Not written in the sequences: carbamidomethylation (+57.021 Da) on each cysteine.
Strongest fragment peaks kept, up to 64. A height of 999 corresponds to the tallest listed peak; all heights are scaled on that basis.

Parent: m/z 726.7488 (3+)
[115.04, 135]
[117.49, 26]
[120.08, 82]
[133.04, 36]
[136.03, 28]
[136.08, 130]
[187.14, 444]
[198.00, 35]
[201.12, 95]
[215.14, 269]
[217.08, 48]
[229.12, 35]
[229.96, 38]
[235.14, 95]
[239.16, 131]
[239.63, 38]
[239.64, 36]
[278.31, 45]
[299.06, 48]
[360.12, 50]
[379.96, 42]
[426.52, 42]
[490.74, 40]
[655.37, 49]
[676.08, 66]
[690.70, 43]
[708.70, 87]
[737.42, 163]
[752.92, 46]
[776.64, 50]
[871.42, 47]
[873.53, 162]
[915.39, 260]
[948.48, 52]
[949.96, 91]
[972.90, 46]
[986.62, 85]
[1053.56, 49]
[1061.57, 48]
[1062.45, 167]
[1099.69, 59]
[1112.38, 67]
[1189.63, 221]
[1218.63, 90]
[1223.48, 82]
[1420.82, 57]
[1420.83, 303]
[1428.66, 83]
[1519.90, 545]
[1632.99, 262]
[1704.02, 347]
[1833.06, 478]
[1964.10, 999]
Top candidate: TLMEALVASYLIK[+8.0142]PEVQVR[+10.0083] [99%]
PTMs: a heavy SILAC label on K13 and a heavy SILAC label on R19
Elemental formula: C86[13C]12H166N18[15N]6O28S
Theoretical neutral mass: 2177.2249 Da
Intensity explained: 63%
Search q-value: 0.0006
From protein: Proteasome adapter and scaffold protein ECM29 (ECPAS, Q5VYK3)
Protein's organism: Homo sapiens
Neutral mass: 2177.225 Da
Order not fixed by the main ion series: T1-L2, A8-Y10, P14-R19
Peak labels: 1964.10 is y17; 1519.90 is y13; 1833.06 is y16; 187.14 is a2; 1704.02 is y15; 1420.83 is y12; 215.14 is b2; 1632.99 is y14; 737.42 is y6; 873.53 is y7; 136.08 is Y immonium; 201.12 is internal EV-CO; 986.62 is y8; 1099.69 is y9; 655.37 is y17+++; 229.12 is internal EV

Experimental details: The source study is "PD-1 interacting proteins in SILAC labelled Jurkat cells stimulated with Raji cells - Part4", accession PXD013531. Biological source: Homo sapiens. Sample conditions: strain: Jurkat T cells with heavy-labelled Raji B cells; material: PD-1-OST affinity-purified complexes from cell lysate; extract: Strep-Tactin affinity purification. Proteins were cut into peptides with trypsin. The instrument was Orbitrap Fusion Lumos. Peaks come from MaxQuant's processed lists, in which most multiply charged fragments are given as 1+.